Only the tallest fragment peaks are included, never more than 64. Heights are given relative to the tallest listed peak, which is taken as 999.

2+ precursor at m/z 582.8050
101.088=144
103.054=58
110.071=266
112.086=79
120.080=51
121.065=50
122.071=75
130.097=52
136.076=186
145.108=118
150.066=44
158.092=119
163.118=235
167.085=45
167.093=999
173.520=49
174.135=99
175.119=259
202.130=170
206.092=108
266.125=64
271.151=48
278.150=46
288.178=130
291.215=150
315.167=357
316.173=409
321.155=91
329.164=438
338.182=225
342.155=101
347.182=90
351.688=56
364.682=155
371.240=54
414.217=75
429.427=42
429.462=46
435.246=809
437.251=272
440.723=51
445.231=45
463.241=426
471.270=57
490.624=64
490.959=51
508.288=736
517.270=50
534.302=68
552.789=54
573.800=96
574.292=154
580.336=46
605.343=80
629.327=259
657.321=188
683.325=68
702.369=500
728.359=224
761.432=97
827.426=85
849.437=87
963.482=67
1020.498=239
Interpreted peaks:
- 175.119: y(1)
- 338.182: y(2)
- 437.251: y(3)
- 508.288: y(4)
- 702.369: y(5)
- 351.688: y(5)^2
- 849.437: y(6)
- 963.482: y(7)
- 202.130: b(1)
- 316.173: b(2)
- 463.241: b(3)
- 657.321: b(4)
- 329.164: b(4)^2
- 728.359: b(5)
- 364.682: b(5)^2
- 827.426: b(6)
- 414.217: b(6)^2
- 158.092: y(1)-NH3
- 321.155: y(2)-NH3
- 445.231: b(3)-H2O
- 174.135: a(1)
- 288.178: a(2)
- 435.246: a(3)
- 629.327: a(4)
- 573.800: precursor-H2O^2
- 574.292: precursor-NH3^2
- 266.125: internal-H(+57.02)A
- 342.155: internal-FH(+57.02)
- 110.071: immonium H
- 112.086: immonium R-NH3
- 120.080: immonium F
- 136.076: immonium Y
- 145.108: whole tag
Top candidate: (+144.10)-GNFH(+57.02)AVYR [90%]
Modified residues: an iTRAQ 4-plex tag on the N-terminus and carbamidomethylation on H4
Theoretical neutral mass: 1163.5958 Da
Precursor mass error: -0.3 ppm
Bonds covered: 7 of 7
From protein: Protein S100-A8 (S100A8, P05109)
Species: Homo sapiens
Order taken from the database: none

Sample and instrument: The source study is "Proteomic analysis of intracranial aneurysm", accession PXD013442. The sample was sourced from Homo sapiens. Recorded for this sample: material: brain vessel tissue; groups in itraq mix: control and three intracranial aneurysm subgroups (pooled). Digestion: trypsin. Precursors were fragmented using HCD; instrument: LTQ Orbitrap.